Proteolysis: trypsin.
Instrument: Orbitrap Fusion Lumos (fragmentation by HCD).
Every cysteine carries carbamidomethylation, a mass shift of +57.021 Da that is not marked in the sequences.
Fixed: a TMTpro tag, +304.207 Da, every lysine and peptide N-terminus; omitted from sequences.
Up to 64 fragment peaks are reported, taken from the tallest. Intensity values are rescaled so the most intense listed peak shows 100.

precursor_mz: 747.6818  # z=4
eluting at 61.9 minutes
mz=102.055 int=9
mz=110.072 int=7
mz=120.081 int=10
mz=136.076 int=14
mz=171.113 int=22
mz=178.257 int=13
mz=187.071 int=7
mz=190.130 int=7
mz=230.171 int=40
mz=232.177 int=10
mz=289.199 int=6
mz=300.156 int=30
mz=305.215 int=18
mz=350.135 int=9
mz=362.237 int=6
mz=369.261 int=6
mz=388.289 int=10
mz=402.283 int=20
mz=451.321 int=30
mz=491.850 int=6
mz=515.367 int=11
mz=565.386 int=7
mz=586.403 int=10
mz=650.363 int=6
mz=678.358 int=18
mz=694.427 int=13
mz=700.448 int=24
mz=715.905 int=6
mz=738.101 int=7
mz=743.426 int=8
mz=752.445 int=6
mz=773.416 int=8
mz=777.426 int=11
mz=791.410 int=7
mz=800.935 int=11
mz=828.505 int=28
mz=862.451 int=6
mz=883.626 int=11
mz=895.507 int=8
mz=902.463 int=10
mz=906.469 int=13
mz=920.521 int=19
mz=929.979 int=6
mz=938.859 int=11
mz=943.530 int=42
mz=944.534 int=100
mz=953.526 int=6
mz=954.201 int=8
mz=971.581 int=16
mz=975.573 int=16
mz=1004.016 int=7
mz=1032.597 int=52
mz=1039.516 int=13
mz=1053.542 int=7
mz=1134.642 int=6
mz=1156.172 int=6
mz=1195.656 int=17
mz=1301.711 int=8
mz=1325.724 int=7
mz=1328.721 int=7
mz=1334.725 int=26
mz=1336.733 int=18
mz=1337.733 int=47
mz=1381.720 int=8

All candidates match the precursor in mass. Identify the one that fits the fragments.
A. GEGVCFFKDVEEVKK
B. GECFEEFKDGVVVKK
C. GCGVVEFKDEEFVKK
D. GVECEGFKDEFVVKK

Selected: C, GCGVVEFKDEEFVKK. The b and y ion matches total 4 for A, 4 for B, 13 for C and 4 for D.

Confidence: firm
Fragment assignments: 102.055 = immonium E | 120.081 = immonium F | 305.215 = intact tag | 362.237 = b1+ | 451.321 = y1+ | 491.850 = y3++ | 565.386 = y4++ | 650.363 = a4+ | 678.358 = b4+ | 694.427 = y6++ | 743.426 = b8++ | 777.426 = b5+ | 800.935 = b9++ | 883.626 = y2+ | 906.469 = b6+ | 929.979 = b11++ | 1053.542 = b7+